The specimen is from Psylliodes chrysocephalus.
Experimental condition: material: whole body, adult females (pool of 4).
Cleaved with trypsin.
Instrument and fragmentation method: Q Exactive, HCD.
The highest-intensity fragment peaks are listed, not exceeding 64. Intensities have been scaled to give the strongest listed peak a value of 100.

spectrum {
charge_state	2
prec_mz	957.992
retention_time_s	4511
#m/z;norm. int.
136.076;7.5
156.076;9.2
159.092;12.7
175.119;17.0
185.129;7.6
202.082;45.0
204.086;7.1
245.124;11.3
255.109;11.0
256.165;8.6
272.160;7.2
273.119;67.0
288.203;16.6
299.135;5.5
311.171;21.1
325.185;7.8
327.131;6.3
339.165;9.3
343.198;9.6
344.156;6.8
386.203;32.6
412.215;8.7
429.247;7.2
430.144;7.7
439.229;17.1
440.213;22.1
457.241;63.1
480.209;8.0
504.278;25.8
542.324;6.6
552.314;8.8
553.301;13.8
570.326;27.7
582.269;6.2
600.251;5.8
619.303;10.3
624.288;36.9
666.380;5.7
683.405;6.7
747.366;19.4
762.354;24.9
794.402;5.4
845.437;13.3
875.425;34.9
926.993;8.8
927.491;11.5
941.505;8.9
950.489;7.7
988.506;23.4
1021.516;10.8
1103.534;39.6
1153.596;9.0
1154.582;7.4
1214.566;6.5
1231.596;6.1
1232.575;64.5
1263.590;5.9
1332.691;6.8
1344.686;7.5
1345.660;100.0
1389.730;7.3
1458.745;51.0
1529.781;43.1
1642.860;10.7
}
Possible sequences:
#1 NSALAILQ(+0.98)DIQQDSEIR	99%
Calculated mass: 1913.9694 Da; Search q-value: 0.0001; Protein match: Apolipophorin (PSYICH_LOCUS3168, A0A9P0CET2); Order not fixed by the main ion series: N1-S2, S14-E15
Ions assigned: 175.119 (y1) | 185.129 (internal-AL) | 202.082 (b2) | 245.124 (a3) | 255.109 (b3-H2O) | 256.165 (internal-ALA) | 272.160 (internal-SAL) | 273.119 (b3) | 288.203 (y2) | 343.198 (internal-SALA) | 386.203 (b4) | 429.247 (a5) | 439.229 (b5-H2O) | 440.213 (b5-NH3) | 457.241 (b5) | 504.278 (y4) | 552.314 (b6-H2O) | 553.301 (b6-NH3) | 570.326 (b6) | 619.303 (y5) | 666.380 (b7-NH3) | 683.405 (b7) | 747.366 (y6) | 875.425 (y7) | 988.506 (y8) | 1103.534 (y9) | 1214.566 (y10-H2O) | 1232.575 (y10) | 1345.660 (y11) | 1458.745 (y12) | 1529.781 (y13) | 1642.860 (y14)